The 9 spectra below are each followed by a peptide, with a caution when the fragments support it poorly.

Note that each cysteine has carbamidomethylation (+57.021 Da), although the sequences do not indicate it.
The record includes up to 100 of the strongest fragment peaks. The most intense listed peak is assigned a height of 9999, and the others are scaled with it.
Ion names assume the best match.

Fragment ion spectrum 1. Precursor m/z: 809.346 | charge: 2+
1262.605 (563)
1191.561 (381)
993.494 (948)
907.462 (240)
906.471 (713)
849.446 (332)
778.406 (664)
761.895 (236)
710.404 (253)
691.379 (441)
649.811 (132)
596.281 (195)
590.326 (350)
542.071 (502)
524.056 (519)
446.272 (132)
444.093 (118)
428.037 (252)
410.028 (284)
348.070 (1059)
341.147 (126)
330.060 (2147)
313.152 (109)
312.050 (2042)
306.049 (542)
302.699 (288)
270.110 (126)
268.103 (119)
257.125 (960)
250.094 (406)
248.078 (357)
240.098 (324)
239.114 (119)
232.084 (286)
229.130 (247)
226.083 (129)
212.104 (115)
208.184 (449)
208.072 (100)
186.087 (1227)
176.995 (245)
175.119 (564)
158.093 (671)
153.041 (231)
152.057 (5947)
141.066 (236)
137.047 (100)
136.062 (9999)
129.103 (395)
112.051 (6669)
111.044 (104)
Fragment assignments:
175.119	y1
446.272	y4
590.326	y6
691.379	y7
778.406	y8
849.446	y9
906.471	y10
993.494	y11
186.087	b2
257.125	b3
1191.561	y13-H3PO4
596.281	y13-H3PO4++
1262.605	y14-H3PO4
239.114	b3-H2O
240.098	b3-NH3
158.093	a2
229.130	a3
Best match: NAAAS[+79.9663]ESGASTGSGTLR with an M+1 precursor
Chance of being right: 0.90

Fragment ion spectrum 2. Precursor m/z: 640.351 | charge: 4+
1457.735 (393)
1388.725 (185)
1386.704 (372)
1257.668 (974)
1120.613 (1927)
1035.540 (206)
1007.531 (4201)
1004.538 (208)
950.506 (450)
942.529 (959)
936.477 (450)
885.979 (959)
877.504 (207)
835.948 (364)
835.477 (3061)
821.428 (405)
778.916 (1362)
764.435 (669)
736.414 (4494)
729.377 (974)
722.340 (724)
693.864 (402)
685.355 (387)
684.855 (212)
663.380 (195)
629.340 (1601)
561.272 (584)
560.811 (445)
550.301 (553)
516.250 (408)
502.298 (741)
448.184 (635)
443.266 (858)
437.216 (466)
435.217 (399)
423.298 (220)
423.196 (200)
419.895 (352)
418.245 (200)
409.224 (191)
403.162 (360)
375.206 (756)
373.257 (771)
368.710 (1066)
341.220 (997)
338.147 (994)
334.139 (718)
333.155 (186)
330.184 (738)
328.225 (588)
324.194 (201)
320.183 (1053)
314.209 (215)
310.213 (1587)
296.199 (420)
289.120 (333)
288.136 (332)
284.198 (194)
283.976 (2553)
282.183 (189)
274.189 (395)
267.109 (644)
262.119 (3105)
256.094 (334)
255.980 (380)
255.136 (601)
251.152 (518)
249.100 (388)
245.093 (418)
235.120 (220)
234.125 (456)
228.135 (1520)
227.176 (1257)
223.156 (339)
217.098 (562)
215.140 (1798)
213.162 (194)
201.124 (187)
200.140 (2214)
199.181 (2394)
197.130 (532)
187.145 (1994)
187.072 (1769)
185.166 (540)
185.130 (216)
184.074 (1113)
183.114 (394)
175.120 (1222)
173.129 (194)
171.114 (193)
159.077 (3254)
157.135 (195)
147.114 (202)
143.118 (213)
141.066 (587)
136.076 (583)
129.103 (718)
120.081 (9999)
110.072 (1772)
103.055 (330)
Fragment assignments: none made
Best match: no peptide assigned

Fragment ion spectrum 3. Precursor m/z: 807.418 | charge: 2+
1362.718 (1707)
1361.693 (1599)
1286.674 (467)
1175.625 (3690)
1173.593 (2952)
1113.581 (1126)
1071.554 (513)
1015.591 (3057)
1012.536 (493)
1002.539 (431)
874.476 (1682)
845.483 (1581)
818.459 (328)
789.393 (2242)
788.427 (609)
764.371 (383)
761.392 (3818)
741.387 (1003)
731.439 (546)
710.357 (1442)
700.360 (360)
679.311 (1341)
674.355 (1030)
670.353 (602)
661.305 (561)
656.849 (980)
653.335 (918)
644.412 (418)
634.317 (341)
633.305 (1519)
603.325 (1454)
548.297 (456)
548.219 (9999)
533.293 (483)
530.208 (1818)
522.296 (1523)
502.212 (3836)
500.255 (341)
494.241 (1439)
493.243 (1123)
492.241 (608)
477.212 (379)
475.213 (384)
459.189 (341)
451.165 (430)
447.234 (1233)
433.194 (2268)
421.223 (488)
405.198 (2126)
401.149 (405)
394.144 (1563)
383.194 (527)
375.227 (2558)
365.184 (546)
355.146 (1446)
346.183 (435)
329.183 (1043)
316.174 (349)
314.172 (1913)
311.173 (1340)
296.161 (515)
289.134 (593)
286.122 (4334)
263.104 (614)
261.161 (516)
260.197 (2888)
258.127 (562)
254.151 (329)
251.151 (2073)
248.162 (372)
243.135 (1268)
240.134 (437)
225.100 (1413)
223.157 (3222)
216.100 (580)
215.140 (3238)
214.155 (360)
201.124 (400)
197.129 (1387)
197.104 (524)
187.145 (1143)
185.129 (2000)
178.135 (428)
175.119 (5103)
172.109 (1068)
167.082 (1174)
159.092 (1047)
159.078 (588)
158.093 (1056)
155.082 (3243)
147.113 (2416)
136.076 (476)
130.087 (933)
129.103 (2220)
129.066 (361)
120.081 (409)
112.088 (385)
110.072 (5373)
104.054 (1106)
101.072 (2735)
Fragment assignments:
175.119	y1
644.412	y6
731.439	y7
845.483	y8
1015.591	y10
1175.625	y11
656.849	y12++
700.360	y13++
215.140	b2
158.093	y1-NH3
197.129	b2-H2O
421.223	b4-H2O
477.212	b9-NH3++
187.145	a2
110.072	imm(H)
112.088	imm(R-NH3)
Best match: TLSHCGINSGSIVLR
Chance of being right: 0.90

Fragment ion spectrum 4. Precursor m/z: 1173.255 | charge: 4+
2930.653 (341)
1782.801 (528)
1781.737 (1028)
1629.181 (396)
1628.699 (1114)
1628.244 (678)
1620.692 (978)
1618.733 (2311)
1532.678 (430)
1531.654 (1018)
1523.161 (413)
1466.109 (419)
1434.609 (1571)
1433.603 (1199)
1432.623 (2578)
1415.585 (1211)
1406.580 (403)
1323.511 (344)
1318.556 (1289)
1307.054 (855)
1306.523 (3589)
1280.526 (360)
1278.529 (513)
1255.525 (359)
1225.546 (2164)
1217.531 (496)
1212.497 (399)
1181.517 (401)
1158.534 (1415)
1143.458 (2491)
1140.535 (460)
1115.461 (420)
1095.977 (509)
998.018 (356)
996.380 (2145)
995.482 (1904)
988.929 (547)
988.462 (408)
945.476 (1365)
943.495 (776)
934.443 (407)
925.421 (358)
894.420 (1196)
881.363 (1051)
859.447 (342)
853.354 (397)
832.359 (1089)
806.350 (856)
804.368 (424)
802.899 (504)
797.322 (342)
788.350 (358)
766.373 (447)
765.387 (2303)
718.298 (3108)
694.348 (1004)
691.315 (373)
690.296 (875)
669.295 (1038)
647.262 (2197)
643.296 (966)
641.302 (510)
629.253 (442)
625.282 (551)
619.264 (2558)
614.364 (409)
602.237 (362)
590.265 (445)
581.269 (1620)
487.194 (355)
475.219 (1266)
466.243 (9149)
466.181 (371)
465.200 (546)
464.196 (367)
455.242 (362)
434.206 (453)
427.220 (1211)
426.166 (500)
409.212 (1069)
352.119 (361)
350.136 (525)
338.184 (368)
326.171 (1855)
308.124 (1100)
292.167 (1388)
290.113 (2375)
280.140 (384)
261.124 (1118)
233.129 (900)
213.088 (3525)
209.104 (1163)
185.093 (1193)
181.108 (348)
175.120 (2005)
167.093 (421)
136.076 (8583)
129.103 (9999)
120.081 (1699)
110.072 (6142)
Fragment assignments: none made
Best match: unassigned

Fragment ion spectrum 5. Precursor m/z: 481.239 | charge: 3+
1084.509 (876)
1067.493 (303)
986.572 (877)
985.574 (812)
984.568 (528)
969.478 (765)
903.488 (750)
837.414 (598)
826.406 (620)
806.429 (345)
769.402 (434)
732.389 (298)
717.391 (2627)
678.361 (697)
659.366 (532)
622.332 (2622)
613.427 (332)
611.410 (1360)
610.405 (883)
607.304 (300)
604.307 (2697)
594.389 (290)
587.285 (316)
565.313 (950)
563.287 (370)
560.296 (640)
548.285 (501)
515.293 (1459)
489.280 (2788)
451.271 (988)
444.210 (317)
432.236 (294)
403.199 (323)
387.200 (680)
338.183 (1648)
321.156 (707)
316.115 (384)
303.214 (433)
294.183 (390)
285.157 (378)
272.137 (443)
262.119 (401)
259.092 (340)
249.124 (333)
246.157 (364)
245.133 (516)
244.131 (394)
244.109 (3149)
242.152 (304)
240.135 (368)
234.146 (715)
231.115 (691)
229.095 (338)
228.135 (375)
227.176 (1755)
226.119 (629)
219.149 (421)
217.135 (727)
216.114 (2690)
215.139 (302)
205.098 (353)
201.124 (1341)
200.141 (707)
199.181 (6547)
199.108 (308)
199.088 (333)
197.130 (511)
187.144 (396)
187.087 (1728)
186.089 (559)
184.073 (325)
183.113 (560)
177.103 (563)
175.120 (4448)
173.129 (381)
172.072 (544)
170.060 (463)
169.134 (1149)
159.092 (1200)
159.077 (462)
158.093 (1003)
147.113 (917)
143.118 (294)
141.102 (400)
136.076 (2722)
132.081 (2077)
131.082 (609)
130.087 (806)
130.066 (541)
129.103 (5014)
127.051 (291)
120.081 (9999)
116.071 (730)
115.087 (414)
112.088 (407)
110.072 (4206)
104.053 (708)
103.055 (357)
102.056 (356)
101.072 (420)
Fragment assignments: none made
Best match: none found

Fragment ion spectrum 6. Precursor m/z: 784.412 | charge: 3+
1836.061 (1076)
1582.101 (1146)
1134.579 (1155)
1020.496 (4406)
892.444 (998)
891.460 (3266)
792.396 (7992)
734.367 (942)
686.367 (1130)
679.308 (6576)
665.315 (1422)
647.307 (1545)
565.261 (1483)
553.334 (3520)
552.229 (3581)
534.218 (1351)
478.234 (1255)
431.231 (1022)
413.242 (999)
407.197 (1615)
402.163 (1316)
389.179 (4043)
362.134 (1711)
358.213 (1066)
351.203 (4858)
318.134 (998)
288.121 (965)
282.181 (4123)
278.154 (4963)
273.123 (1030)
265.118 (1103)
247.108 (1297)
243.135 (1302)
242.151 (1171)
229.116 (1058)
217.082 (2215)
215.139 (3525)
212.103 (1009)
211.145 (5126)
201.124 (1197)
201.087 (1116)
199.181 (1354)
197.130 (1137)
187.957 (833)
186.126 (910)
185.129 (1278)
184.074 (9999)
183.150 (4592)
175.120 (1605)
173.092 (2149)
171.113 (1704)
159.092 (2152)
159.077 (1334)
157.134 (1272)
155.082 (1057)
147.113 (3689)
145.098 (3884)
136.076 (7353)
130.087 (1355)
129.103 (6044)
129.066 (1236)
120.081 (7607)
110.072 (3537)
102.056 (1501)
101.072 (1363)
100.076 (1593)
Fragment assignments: none made
Best match: not identified

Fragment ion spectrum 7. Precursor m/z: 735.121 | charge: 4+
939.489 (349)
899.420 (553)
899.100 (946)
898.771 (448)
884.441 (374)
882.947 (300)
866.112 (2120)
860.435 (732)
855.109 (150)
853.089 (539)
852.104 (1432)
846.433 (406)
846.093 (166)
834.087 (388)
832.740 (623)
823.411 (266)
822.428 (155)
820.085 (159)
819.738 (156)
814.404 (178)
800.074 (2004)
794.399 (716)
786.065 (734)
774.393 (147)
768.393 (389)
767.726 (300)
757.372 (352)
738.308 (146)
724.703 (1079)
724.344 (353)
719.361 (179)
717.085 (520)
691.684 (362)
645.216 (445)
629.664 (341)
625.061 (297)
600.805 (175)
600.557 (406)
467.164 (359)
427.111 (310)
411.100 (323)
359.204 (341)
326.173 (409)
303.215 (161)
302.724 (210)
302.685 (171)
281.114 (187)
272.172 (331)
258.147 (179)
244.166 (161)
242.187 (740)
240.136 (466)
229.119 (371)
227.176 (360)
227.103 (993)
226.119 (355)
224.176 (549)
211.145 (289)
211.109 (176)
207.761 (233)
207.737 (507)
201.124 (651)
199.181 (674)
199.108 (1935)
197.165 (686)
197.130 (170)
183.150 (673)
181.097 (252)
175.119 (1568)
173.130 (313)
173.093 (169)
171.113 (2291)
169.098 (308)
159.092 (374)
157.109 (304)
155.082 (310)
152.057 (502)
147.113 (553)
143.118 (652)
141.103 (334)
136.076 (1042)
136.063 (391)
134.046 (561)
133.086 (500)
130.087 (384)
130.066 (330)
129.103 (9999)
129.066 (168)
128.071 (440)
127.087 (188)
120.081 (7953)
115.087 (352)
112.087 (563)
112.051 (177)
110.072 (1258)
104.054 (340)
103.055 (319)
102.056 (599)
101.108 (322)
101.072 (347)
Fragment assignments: none made
Best match: no confident match

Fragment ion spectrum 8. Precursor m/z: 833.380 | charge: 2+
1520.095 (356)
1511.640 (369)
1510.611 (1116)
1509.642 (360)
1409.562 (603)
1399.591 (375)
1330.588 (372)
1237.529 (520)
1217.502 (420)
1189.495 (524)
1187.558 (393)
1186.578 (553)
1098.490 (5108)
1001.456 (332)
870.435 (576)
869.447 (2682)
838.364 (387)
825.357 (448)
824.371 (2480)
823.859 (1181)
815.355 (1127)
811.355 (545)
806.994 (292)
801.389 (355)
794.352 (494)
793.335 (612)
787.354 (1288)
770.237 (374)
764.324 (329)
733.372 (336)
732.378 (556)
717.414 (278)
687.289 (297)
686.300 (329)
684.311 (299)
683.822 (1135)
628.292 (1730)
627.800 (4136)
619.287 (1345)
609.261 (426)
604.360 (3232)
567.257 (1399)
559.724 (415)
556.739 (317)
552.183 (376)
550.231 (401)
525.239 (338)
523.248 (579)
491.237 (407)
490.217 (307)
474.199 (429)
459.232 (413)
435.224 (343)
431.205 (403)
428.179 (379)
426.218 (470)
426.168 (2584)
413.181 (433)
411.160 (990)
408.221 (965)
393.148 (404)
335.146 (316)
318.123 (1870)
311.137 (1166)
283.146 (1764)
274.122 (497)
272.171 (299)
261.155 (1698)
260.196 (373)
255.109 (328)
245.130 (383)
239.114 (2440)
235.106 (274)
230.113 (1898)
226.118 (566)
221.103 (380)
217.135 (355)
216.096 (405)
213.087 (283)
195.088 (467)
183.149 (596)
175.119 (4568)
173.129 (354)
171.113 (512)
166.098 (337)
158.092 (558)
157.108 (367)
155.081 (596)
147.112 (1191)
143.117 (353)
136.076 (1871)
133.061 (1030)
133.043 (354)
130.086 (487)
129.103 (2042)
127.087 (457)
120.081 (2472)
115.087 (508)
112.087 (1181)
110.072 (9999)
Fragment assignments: none made
Best match: unknown

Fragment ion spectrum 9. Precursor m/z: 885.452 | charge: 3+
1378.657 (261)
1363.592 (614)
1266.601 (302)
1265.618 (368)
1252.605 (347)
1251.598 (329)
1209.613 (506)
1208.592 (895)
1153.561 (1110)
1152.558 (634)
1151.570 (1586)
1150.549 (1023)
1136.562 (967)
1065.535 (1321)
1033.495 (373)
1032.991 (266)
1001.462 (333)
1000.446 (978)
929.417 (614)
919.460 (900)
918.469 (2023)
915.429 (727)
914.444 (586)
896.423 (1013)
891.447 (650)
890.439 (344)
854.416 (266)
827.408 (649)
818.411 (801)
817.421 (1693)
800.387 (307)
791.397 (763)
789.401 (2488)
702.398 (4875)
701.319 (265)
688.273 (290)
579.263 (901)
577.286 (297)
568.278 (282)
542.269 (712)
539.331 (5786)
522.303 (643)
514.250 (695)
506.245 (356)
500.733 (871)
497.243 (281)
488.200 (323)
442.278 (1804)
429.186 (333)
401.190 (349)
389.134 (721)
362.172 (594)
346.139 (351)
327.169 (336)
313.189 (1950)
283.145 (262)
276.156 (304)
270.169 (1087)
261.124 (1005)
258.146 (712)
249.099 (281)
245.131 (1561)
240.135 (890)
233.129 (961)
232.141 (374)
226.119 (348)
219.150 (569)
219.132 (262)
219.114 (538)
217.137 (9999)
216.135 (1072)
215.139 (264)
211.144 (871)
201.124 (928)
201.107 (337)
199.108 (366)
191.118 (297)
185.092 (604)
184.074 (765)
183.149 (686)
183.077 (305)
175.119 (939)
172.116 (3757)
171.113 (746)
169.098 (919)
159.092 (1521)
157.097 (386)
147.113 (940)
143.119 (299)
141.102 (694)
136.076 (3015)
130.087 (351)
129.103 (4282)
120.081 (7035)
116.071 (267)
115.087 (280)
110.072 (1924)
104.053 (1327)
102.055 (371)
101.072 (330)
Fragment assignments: none made
Best match: none found

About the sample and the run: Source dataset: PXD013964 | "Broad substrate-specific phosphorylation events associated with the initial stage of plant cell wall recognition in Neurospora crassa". The sample was sourced from Neurospora crassa. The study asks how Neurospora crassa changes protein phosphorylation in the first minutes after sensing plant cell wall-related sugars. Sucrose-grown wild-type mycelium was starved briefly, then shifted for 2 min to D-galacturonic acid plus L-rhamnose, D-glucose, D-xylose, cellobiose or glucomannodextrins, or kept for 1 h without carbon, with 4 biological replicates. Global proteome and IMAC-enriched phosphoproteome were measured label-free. The enzyme used for digestion was trypsin. Instrument used: Q Exactive.